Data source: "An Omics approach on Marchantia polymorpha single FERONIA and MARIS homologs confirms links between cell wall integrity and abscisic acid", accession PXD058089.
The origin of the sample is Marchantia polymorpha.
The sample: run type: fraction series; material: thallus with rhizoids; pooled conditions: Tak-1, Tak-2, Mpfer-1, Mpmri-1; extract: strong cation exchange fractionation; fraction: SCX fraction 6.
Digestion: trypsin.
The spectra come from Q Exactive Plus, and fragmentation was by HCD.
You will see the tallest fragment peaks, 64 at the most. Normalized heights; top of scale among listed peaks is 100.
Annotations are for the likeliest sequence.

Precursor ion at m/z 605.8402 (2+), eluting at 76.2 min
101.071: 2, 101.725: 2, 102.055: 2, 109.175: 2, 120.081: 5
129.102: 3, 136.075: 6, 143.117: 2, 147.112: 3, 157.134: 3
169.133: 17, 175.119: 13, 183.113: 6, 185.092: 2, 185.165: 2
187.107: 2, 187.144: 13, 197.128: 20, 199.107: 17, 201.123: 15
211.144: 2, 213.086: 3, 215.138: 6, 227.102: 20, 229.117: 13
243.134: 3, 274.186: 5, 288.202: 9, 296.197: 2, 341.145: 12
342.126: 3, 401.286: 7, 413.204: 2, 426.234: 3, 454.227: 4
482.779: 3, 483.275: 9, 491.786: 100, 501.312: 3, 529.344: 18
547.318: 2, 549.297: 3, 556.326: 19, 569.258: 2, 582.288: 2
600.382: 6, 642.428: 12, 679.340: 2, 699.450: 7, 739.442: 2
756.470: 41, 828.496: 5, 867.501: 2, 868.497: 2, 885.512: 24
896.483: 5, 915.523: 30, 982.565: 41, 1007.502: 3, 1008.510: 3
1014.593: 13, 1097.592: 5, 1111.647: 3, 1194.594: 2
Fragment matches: y1 (175.119), y2 (288.202), y3 (401.286), y4 (529.344), y5 (642.428), y6 (756.470), y7 (885.512), y8 (982.565), y8^2 (491.786), y9 (1097.592), y9^2 (549.297), b2 (229.117), b5 (569.258), y6-17 (739.442), y7-18 (867.501), y8-18^2 (482.779), y8-17^2 (483.275), a2 (201.123), int. DP-28 (185.092), int. PE-28 (199.107), int. DP (213.086), int. PE (227.102), int. PEN (341.145), int. DPE (342.126), int. PENI (454.227), int. PENIQ (582.288), imm(Q) (101.071), imm(E) (102.055)
First choice: IDPENIQILR
Probability: 0.90
Modifications: none
Molecular formula: C53H91N15O17
Error: -4.9 ppm
Cleavages seen: 9 of 9
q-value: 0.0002
Source protein: Uncharacterized protein (AXG93_1865s1270, A0A176WGR3)
Position in protein: 165-174
Observed mass: 1209.666 Da
Residues the ladder does not order: none